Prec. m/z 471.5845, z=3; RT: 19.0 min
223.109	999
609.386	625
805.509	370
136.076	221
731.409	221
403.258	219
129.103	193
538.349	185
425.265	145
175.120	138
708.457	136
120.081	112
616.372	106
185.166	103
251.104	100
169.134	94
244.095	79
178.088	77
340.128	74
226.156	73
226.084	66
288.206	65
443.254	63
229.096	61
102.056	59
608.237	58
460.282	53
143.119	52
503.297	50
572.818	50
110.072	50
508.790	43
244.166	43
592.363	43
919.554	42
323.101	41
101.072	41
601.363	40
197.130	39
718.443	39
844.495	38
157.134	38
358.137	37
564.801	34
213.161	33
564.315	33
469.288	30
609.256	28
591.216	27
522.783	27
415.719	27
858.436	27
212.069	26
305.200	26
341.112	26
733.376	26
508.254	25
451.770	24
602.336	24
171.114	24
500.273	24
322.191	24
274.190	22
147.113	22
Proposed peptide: SYENNPVALHLR
Match confidence: 99%
Other possibilities: n/a
Elemental formula: C62H97N19O19; Precursor error: +7.7 ppm; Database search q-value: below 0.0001; Protein match: Erythrocyte band 7 integral membrane protein (DEACI_0899, A0A8S0WHH0); Protein's organism: Acididesulfobacillus acetoxydans; Precursor neutral mass: 1411.732 Da; Order taken from the database: S1-Y2, E3-N4
Ions assigned: 223.109 = a_2, 609.386 = y_5, 805.509 = y_7, 136.076 = Y immonium, 403.258 = y_7^2, 538.349 = y_4, 425.265 = y_3, 175.120 = y_1, 708.457 = y_6, 251.104 = b_2, 169.134 = internal PV-CO, 244.095 = internal EN, 340.128 = internal ENN-H2O, 226.084 = internal EN-H2O, 288.206 = y_2, 229.096 = internal NN, 102.056 = E immonium, 608.237 = b_5, 460.282 = y_8^2, 143.119 = internal VA-CO, 572.818 = y_10-H2O^2, 110.072 = H immonium, 508.790 = y_9-NH3^2, 592.363 = y_5-NH3, 919.554 = y_8, 197.130 = internal PV, 358.137 = internal ENN, 305.200 = y_5^2, 451.770 = y_8-NH3^2, 171.114 = internal VA, 322.191 = internal ALH

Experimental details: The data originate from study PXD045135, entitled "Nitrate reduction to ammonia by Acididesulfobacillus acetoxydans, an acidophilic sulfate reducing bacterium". organism=Acididesulfobacillus acetoxydans. Conditions of this sample: strain: DSM 29876; material: cells; medium: anoxic basal medium with glycerol and yeast extract; time: mid-exponential phase; treatment: nitrate as electron acceptor (20 mM nitrate). Proteins were digested with trypsin. Instrument = Orbitrap Exploris 480; fragmentation = HCD.